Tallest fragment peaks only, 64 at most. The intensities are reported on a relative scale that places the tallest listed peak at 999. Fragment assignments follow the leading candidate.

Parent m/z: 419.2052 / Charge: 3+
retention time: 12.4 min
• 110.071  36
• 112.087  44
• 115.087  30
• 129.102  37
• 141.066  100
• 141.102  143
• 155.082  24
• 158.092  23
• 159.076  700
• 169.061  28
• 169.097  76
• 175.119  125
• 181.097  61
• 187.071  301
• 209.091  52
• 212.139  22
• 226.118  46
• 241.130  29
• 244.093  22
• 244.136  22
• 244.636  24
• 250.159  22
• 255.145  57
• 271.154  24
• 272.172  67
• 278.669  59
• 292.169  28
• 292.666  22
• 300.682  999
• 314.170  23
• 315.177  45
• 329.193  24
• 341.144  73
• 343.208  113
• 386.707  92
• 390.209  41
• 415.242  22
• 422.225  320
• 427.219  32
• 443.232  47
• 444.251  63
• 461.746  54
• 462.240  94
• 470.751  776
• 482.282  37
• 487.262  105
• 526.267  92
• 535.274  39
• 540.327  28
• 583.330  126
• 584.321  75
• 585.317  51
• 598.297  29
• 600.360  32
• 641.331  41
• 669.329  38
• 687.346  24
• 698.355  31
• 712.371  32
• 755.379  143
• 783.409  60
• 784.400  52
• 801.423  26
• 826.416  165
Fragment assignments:
175.119  y1+
272.172  y2+
343.208  y3+
250.159  y4++
600.360  y5+
300.682  y5++
386.707  y7++
422.225  y8++
470.751  y9++
314.170  y9+++
535.274  y10++
187.071  b2+
158.092  y1-NH3+
255.145  y2-NH3+
482.282  y4-NH3+
583.330  y5-NH3+
292.169  y5-NH3++
698.355  y6-NH3+
755.379  y7-NH3+
826.416  y8-NH3+
461.746  y9-H2O++
462.240  y9-NH3++
526.267  y10-H2O++
169.061  b2-H2O+
159.076  a2+
141.102  int(PA-CO)
169.097  int(PA)
226.118  int(PAG)
244.093  int(AGD)
329.193  int(TRA)
341.144  int(PAGD)
598.297  int(PAGDTR)
112.087  imm R-NH3
Matches:
- DAEPAGDTRAPR (secure, 99%)
Monoisotopic mass: 1254.5953 Da; Explained intensity: 79%; Measured neutral mass: 1254.594 Da; Residues the ladder does not order: D1-A2, G6-D7

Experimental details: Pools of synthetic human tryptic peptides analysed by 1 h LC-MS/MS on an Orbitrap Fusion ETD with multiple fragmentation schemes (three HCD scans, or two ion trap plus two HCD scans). Experimental condition: run type: standard. The experiment used HCD for fragmentation. No biological sample was used; the peptides were synthesised.